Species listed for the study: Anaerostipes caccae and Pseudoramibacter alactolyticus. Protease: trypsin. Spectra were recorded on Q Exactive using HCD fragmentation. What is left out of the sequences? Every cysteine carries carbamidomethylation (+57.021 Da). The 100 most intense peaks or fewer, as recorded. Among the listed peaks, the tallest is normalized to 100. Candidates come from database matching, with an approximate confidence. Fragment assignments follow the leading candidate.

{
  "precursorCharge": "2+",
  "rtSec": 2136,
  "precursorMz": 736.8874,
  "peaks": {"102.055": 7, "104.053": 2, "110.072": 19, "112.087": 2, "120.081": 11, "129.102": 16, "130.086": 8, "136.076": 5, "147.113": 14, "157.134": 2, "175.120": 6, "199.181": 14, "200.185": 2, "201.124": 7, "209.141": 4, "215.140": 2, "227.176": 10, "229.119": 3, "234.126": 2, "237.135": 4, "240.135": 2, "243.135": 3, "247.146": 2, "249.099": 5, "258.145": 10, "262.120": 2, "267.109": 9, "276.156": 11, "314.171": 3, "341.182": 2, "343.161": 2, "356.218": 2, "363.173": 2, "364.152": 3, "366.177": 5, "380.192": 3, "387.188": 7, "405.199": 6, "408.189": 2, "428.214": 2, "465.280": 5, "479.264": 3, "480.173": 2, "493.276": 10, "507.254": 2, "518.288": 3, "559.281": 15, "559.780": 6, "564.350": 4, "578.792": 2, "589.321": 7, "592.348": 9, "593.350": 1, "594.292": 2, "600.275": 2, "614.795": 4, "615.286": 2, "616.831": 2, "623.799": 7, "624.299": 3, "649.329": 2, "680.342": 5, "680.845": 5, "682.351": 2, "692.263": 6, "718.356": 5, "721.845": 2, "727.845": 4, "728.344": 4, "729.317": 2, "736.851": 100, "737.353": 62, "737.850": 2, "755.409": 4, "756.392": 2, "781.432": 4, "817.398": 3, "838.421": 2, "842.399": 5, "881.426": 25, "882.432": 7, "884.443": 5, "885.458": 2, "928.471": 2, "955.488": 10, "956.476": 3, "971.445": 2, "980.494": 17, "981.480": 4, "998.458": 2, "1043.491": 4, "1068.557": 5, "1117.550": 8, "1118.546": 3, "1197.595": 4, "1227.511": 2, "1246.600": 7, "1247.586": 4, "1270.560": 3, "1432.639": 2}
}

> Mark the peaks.
147.113,y1+
276.156,y2+
405.199,y3+
518.288,y4+
589.321,y5+
718.356,y6+
881.426,y7+
980.494,y8+
1117.550,y9+
559.281,y9++
1246.600,y10+
623.799,y10++
680.342,y11++
227.176,b2+
356.218,b3+
493.276,b4+
592.348,b5+
755.409,b6+
884.443,b7+
955.488,b8+
1068.557,b9+
129.102,y1-H2O+
130.086,y1-NH3+
258.145,y2-H2O+
387.188,y3-H2O+
614.795,y10-H2O++
615.286,y10-NH3++
199.181,a2+
465.280,a4+
564.350,a5+
209.141,int HV-CO
215.140,int LE-CO
237.135,int HV
243.135,int LE
249.099,int EH-H2O
267.109,int EH
314.171,int EAL
364.152,int YEA
366.177,int EHV
380.192,int LEH
479.264,int LEHV
102.055,E immonium
110.072,H immonium
136.076,Y immonium
200.185,a2+ M+1
559.780,y9++ M+1
593.350,b5+ M+1
624.299,y10++ M+1
680.845,y11++ M+1
882.432,y7+ M+1
1118.546,y9+ M+1

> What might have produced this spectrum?
1. ILEHVYEALEEK | confident

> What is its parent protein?
Uncharacterized protein (ANACAC_01783, B0MDZ0, Anaerostipes caccae), residues 21 to 32.

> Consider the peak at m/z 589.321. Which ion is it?
The peak at m/z 589.321 belongs to y5+, i.e. the last 5 residues (ALEEK), charge 1+.

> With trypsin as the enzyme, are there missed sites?
No, none.

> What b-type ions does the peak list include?
b2, b3, b4, b5, b6, b7, b8 and b9.